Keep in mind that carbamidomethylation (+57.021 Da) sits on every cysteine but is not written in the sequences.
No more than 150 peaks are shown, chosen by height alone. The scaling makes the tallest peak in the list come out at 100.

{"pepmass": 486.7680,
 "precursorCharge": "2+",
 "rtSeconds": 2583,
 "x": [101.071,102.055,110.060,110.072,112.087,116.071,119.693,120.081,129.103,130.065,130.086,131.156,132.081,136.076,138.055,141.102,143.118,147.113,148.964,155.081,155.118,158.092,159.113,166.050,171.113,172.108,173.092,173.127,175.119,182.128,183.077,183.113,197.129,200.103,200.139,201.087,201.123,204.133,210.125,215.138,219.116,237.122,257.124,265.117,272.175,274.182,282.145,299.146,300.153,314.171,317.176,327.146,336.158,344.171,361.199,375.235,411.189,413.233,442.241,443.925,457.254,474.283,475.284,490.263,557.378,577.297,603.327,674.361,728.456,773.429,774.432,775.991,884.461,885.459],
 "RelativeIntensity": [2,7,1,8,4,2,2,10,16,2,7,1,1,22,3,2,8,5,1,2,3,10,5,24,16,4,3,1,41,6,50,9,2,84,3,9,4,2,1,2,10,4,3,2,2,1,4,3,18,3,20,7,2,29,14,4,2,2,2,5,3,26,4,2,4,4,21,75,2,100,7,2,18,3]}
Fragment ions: 101.071 is imm. Q | 102.055 is imm. E | 112.087 is imm. R-NH3 | 143.118 is internal-VA-CO | 158.092 is y1-NH3 | 171.113 is internal-VA | 172.108 is a2 | 173.092 is internal-AE-CO | 175.119 is y1 | 183.077 is b2-NH3 | 200.103 is b2 | 201.087 is internal-AE | 282.145 is b3-NH3 | 300.153 is internal-VAE | 314.171 is internal-AEI | 344.171 is y2-NH3 | 361.199 is y2 | 442.241 is y7-H2O++ | 457.254 is y3-NH3 | 474.283 is y3 | 475.284 is y3 isotope | 603.327 is y4 | 674.361 is y5 | 773.429 is y6 | 774.432 is y6 isotope | 884.461 is y7-NH3 | 885.459 is y7-NH3 isotope
Likeliest peptide: AQVAEIWR
Match confidence: 99%
Mods: none
Molecular formula: C44H69N13O12
Bonds covered: 6 of 7
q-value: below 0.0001
Protein match: Peptide chain release factor 2 (prfB, A0AAE6ITZ0)
Location: 15-22

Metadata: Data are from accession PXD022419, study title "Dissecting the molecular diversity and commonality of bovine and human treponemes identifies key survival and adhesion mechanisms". Enzyme: trypsin. Instrument | Q Exactive.